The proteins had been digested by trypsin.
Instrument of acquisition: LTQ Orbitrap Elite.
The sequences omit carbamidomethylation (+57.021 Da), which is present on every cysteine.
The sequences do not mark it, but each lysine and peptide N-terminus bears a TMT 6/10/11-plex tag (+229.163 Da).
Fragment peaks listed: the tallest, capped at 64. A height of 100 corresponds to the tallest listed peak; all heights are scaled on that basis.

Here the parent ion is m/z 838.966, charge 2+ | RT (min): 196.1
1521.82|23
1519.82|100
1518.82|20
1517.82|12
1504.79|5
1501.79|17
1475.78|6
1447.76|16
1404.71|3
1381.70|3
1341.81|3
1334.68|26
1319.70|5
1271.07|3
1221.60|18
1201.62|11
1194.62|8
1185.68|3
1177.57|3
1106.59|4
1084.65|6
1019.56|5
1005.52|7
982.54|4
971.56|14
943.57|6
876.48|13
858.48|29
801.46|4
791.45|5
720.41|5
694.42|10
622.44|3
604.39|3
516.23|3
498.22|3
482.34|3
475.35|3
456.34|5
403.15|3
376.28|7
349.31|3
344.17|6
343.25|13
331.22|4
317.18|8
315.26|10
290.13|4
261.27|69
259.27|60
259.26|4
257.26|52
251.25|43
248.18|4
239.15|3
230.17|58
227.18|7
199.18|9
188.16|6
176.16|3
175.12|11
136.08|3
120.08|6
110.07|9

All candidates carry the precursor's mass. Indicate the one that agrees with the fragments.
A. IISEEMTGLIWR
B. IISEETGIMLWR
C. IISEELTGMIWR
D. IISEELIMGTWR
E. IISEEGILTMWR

The answer is E, IISEEGILTMWR. b and y ions matched to peaks: 8 for A, 8 for B, 8 for C, 8 for D and 12 for E.

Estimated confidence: 99%
Annotation: 175.12 is y1 | 876.48 is y7 | 1005.52 is y8 | 1221.60 is y10 | 1334.68 is y11 | 343.25 is b1 | 456.34 is b2 | 801.46 is b5 | 858.48 is b6 | 971.56 is b7 | 1084.65 is b8 | 1185.68 is b9 | 344.17 is y2-NH3 | 315.26 is a1 | 943.57 is a7 | 403.15 is SEEG internal | 230.17 is tag ion